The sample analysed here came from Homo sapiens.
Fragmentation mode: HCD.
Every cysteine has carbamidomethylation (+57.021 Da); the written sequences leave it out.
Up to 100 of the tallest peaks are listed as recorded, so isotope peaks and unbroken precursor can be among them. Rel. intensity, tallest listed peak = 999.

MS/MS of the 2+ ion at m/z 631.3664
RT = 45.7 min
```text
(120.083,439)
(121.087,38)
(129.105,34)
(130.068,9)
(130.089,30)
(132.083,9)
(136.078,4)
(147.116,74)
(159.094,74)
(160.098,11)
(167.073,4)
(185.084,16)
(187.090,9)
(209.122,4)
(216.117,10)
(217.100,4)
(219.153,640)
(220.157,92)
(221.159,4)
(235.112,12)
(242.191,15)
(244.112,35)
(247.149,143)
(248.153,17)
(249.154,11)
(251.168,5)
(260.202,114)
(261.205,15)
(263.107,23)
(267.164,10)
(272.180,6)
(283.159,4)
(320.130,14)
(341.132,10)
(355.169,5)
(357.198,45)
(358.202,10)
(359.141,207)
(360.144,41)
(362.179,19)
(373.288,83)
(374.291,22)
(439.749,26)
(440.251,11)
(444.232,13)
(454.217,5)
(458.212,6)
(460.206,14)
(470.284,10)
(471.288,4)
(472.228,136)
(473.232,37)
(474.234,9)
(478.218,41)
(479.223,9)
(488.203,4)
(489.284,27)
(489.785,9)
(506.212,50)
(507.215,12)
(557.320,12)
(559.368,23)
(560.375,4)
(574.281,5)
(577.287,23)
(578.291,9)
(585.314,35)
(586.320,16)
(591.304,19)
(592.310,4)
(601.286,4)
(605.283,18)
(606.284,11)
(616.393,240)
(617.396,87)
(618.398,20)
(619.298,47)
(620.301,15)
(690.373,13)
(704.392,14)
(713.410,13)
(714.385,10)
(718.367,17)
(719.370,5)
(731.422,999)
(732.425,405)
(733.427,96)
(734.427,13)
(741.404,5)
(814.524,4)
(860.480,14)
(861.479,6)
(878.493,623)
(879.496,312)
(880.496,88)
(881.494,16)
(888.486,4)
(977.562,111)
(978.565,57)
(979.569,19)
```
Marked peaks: [(147.12, "y1+ +K"), (260.20, "y2+ +L"), (373.29, "y3+ +I"), (559.37, "y4+ +W"), (616.39, "y5+ +G"), (731.42, "y6+ +D"), (878.49, "y7+ +F"), (439.75, "y7++"), (977.56, "y8+ +V"), (489.28, "y8++"), (130.09, "y1-NH3+"), (242.19, "y2-H2O+"), (713.41, "y6-H2O+"), (860.48, "y7-H2O+"), (129.11, "a1+"), (216.12, "int. GW-CO"), (219.15, "int. VF-CO"), (235.11, "int. FD-CO"), (244.11, "int. GW"), (247.15, "int. VF"), (263.11, "int. FD"), (320.13, "int. FDG"), (357.20, "int. GWI"), (359.14, "int. DGW"), (362.18, "int. VFD"), (470.28, "int. GWIL"), (472.23, "int. DGWI"), (506.21, "int. FDGW"), (120.08, "Imm-F"), (159.09, "Imm-W"), (121.09, "Imm-F 13C"), (160.10, "Imm-W 13C"), (220.16, "int. VF-CO 13C"), (221.16, "int. VF-CO 13C2"), (248.15, "int. VF 13C"), (261.21, "y2+ 13C"), (358.20, "int. GWI 13C"), (360.14, "int. DGW 13C"), (374.29, "y3+ 13C"), (440.25, "y7++ 13C"), (471.29, "int. GWIL 13C"), (473.23, "int. DGWI 13C"), (474.23, "int. DGWI 13C2"), (489.79, "y8++ 13C"), (507.22, "int. FDGW 13C"), (560.38, "y4+ 13C"), (617.40, "y5+ 13C"), (618.40, "y5+ 13C2"), (732.43, "y6+ 13C"), (733.43, "y6+ 13C2"), (734.43, "y6+ 13C3"), (861.48, "y7-H2O+ 13C"), (879.50, "y7+ 13C"), (880.50, "y7+ 13C2"), (881.49, "y7+ 13C3"), (978.57, "y8+ 13C"), (979.57, "y8+ 13C2")]
What it could be: {"[+43.0058]-LKVFDGWILK": "95%"}
Modifications: carbamylation on the N-terminus; Formula: C62H96N14O14; Mass error: -3.8 ppm; Share of listed intensity explained: 92%; From protein: Corticotropin-releasing factor-binding protein (CRHBP, P24387); Residues: 110-119; Taxon: Homo sapiens